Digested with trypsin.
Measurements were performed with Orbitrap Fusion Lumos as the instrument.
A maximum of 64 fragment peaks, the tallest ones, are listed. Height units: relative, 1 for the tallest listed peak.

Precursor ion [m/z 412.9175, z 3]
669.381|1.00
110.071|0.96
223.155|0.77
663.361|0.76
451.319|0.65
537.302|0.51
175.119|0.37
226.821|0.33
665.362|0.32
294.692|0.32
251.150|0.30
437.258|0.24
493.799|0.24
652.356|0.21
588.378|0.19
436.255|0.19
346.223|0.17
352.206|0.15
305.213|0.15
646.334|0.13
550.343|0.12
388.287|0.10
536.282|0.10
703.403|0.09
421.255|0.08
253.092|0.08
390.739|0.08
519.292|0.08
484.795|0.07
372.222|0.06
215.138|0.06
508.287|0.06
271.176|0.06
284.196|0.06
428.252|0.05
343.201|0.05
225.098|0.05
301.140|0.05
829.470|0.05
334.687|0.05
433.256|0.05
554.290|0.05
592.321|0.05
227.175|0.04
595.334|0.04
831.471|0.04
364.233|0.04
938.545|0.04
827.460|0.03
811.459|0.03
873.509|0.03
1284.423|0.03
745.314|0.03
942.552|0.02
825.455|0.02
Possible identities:
#1 HILGLDHK[+304.2071]	0.99
Mass error: -0.3 ppm
Matched intensity: 49%
Bonds covered: 7 of 7
Residues whose order the peaks leave open: none
Identified fragments:
669.381|1.00 <?>
110.071|0.96 <immonium H>
223.155|0.77 <a2>
663.361|0.76 <?>
451.319|0.65 <y1>
537.302|0.51 <?>
175.119|0.37 <?>
226.821|0.33 <?>
665.362|0.32 <?>
294.692|0.32 <y2^2>
251.150|0.30 <b2>
437.258|0.24 <y5^2>
493.799|0.24 <y6^2>
652.356|0.21 <?>
588.378|0.19 <y2>
436.255|0.19 <?>
346.223|0.17 <b3-H2O>
352.206|0.15 <y3^2>
305.213|0.15 <cleaved tag>
646.334|0.13 <?>
550.343|0.12 <y7^2>
388.287|0.10 <?>
536.282|0.10 <?>
703.403|0.09 <y3>
421.255|0.08 <b4>
253.092|0.08 <int. DH>
390.739|0.08 <?>
519.292|0.08 <?>
484.795|0.07 <y6-H2O^2>
372.222|0.06 <?>
215.138|0.06 <?>
508.287|0.06 <?>
271.176|0.06 <?>
284.196|0.06 <int. ILG>
428.252|0.05 <y5-H2O^2>
343.201|0.05 <y3-H2O^2>
225.098|0.05 <int. DH-CO>
301.140|0.05 <?>
829.470|0.05 <?>
334.687|0.05 <?>
433.256|0.05 <?>
554.290|0.05 <?>
592.321|0.05 <?>
227.175|0.04 <int. IL>
595.334|0.04 <?>
831.471|0.04 <?>
364.233|0.04 <b3>
938.545|0.04 <?>
827.460|0.03 <?>
811.459|0.03 <?>
873.509|0.03 <y5>
1284.423|0.03 <?>
745.314|0.03 <?>
942.552|0.02 <?>
825.455|0.02 <?>